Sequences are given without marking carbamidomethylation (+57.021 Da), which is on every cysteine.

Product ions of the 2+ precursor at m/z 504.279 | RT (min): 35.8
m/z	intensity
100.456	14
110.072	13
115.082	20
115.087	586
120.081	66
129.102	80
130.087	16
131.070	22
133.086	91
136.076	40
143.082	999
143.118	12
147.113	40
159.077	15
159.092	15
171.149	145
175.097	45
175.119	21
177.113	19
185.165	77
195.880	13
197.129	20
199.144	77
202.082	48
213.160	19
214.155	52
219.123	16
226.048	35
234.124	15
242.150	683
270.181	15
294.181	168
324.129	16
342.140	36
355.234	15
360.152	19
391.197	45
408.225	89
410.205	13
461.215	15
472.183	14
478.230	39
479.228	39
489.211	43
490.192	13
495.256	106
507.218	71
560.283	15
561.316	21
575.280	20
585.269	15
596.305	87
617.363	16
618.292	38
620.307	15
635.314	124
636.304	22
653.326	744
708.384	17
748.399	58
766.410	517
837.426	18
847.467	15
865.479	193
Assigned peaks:
* 147.113 = y(1) +K
* 294.181 = y(2) +F
* 408.225 = y(3) +N
* 495.256 = y(4) +S
* 596.305 = y(5) +T
* 653.326 = y(6) +G
* 766.410 = y(7) +L
* 865.479 = y(8) +V
* 143.082 = b(1) +[Carbamyl]-V
* 242.150 = b(2) +V
* 355.234 = b(3) +L
* 129.102 = y(1)-H2O
* 130.087 = y(1)-NH3
* 391.197 = y(3)-NH3
* 478.230 = y(4)-NH3
* 635.314 = y(6)-H2O
* 636.304 = y(6)-NH3
* 748.399 = y(7)-H2O
* 847.467 = y(8)-H2O
* 115.087 = a(1)
* 214.155 = a(2)
* 159.077 = internal-GT
* 185.165 = internal-VL-CO
* 202.082 = internal-SN
* 213.160 = internal-VL
* 270.181 = internal-VLG
* 360.152 = internal-GTSN
* 120.081 = imm. F
Top candidate: [Carbamyl]-VVLGTSNFK
Match probability: 85%
Molecular formula: C45H74N12O14
Share of listed intensity explained: 82%
Cleavages seen: 8 of 8
Measured neutral mass: 1006.543 Da
Residues whose order the peaks leave open: none

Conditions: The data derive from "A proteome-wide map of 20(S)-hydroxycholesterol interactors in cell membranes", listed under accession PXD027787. Origin (species): Mus musculus. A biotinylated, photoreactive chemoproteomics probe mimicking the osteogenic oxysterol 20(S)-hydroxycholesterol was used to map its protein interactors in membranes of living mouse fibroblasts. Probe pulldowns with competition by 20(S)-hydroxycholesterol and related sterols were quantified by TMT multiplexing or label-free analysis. Sample conditions: strain: NIH3T3; material: cell lysate; extract: biotinylated 20(S)-hydroxycholesterol probe pulldown. Proteolytic enzyme: trypsin. Fragmented by HCD.